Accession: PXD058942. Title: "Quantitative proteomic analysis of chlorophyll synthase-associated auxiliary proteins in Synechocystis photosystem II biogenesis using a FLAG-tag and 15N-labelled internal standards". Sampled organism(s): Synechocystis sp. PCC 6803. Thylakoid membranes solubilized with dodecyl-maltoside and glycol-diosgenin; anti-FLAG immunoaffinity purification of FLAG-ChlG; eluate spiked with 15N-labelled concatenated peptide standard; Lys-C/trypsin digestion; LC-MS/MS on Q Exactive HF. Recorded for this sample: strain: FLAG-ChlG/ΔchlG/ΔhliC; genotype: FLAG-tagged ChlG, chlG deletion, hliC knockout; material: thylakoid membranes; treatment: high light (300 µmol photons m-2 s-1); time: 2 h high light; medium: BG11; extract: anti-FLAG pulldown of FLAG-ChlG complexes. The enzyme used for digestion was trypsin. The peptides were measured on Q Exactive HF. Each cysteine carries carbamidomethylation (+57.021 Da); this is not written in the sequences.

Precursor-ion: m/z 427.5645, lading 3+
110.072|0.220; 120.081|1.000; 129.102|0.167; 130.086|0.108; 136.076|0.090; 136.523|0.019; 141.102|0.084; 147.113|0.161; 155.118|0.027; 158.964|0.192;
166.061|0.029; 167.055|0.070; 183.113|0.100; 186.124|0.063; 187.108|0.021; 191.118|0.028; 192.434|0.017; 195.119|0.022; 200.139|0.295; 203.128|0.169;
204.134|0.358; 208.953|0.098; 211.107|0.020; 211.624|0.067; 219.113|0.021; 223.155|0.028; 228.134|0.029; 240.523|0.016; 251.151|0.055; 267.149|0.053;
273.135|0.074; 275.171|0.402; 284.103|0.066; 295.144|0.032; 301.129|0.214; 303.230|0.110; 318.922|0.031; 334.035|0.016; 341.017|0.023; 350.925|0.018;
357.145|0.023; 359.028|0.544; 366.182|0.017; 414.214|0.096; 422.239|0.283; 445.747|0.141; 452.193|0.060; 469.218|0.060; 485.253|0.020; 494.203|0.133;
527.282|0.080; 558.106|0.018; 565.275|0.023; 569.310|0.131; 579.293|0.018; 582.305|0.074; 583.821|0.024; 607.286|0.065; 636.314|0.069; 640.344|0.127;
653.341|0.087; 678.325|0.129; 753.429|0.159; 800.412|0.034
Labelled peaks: 147.113 y1 +K; 204.134 y2 +G; 275.171 y3 +A; 422.239 y4 +F; 211.624 y4^2; 569.310 y5 +F; 640.344 y6 +A; 753.429 y7 +L; 445.747 y8^2 +H; 527.282 y9^2 +Y; 583.821 y10^2 +L; 228.134 b2 +NL; 129.102 y1-18; 130.086 y1-17; 186.124 y2-18; 187.108 y2-17; 211.107 b2-17; 200.139 a2; 191.118 int. AF-28; 219.113 int. AF; 223.155 int. HL-28; 251.151 int. HL; 267.149 int. FF-28; 273.135 int. YH-28; 295.144 int. FF; 301.129 int. YH; 366.182 int. AFF; 414.214 int. LYH; 485.253 int. YHLA; 110.072 H immonium; 120.081 F immonium; 136.076 Y immonium
First choice: NLYHLAFFAGK, probability 99%
Mods: none
Monoisotopic mass: 1279.6713 Da
Error: +0.3 ppm
Backbone bonds with an ion: 10 of 10
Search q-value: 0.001
Measured neutral mass: 1279.672 Da